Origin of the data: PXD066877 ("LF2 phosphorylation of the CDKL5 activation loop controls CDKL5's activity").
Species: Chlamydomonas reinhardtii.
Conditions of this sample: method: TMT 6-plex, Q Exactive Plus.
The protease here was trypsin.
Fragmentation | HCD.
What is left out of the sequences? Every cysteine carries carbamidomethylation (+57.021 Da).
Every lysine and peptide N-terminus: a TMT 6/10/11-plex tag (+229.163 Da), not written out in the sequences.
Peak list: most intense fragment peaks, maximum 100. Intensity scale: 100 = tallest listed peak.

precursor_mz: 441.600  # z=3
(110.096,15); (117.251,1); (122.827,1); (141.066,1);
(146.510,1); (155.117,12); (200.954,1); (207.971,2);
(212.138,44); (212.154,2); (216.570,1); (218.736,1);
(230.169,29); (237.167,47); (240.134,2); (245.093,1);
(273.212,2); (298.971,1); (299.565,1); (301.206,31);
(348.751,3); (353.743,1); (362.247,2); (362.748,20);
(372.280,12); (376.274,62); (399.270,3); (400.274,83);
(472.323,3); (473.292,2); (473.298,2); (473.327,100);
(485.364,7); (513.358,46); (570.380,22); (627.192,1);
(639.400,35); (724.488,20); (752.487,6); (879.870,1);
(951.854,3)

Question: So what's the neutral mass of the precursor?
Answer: Multiplying (m/z − 1.00728) by 3 gives a neutral mass of 1321.778 Da.

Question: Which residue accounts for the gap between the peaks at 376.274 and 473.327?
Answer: The step is 97.053; proline (P) has residue mass 97.053 and matches it.

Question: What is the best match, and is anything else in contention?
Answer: AVIGS[Phospho]LPK
Reliability: confident, 99%
Lower-ranked matches: none close

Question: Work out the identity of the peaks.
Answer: 230.169 (cleaved tag) | 237.167 (y2 2+) | 273.212 (a1) | 301.206 (b1) | 372.280 (a2) | 376.274 (y1) | 400.274 (b2) | 473.327 (y2) | 485.364 (a3) | 513.358 (b3) | 570.380 (b4) | 639.400 (b5-H3PO4) | 752.487 (b6-H3PO4)

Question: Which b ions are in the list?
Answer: b1, b2, b3 and b4.